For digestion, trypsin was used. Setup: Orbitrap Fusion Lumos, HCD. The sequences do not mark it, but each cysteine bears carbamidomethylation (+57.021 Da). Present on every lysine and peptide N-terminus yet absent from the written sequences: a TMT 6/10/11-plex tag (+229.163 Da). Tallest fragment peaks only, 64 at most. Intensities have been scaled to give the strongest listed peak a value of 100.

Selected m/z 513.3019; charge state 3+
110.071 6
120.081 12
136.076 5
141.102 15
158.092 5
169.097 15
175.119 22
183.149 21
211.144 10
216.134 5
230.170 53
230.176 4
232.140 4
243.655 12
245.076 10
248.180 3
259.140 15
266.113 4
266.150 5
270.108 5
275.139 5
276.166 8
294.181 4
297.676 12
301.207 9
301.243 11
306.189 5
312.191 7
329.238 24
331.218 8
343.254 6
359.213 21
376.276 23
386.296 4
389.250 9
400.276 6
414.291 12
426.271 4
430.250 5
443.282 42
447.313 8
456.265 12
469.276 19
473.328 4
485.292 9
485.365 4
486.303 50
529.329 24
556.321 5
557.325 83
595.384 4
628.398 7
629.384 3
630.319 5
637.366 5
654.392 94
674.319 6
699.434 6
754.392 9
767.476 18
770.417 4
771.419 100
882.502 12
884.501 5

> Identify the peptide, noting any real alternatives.
VNNVDLPAPITR
Confidence in the match: very strong, 99%
Other contenders: none

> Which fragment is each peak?
175.119: y1
276.166: y2
389.250: y3
486.303: y4
243.655: y4++
654.392: y6
767.476: y7
882.502: y8
329.238: b1
443.282: b2
557.325: b3
771.419: b5
884.501: b6
158.092: y1-NH3
259.140: y2-NH3
469.276: y4-NH3
637.366: y6-NH3
754.392: b5-NH3
301.243: a1
529.329: a3
141.102: PA-CO internal
169.097: PA internal
183.149: LP-CO internal
211.144: LP internal
266.150: PAP internal
294.181: PIT-H2O internal
312.191: PIT internal
230.170: tag ion

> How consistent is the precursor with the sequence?
Expected m/z 513.3015; deviation +0.8 ppm.